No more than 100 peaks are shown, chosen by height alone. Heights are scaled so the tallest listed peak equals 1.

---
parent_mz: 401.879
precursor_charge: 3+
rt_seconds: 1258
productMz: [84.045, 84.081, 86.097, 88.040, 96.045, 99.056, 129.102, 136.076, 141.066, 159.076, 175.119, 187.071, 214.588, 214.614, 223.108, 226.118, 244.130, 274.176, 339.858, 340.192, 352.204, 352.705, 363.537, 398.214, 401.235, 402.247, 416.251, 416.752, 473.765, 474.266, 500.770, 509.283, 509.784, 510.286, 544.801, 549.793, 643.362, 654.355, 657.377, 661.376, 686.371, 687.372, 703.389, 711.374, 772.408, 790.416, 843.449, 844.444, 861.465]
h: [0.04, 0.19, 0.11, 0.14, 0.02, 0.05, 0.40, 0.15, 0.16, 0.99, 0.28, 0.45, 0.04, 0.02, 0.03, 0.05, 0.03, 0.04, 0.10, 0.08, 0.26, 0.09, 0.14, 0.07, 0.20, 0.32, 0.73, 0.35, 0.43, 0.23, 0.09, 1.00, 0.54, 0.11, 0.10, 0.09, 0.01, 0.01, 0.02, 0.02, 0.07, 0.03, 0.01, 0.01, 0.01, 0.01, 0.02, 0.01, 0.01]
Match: DAADKPRGFAR
Certainty: 0.99
Alternative assignments: none
Elemental formula: C51H82N18O16
Calculated monoisotopic mass: 1202.6156 Da
Explained intensity: 77%
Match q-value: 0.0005
Organism: Mus musculus
Measured neutral mass: 1202.615 Da
Fragment assignments: 84.081 -> immonium K-NH3, 88.040 -> a1, 159.076 -> a2, 175.119 -> y1, 187.071 -> b2, 244.130 -> int DK, 339.858 -> y9 3+, 340.192 -> y9 3+ M+1, 352.204 -> y6 2+, 352.705 -> y6 2+ M+1, 363.537 -> y10 3+, 416.251 -> y7 2+, 416.752 -> y7 2+ M+1, 473.765 -> y8 2+, 474.266 -> y8 2+ M+1, 500.770 -> y9-NH3 2+, 509.283 -> y9 2+, 509.784 -> y9 2+ M+1, 510.286 -> y9 2+ M+2, 544.801 -> y10 2+, 686.371 -> y6-NH3, 687.372 -> y6-NH3 M+1

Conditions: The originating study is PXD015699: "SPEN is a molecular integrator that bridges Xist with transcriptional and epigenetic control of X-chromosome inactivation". The analysed material came from Mus musculus. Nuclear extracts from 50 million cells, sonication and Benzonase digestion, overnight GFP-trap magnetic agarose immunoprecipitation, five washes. Sample conditions: material: nuclear extract; extract: GFP-trap immunoprecipitate. The proteins had been digested by trypsin. Mass spectrometer Q Exactive HF-X, fragmentation HCD.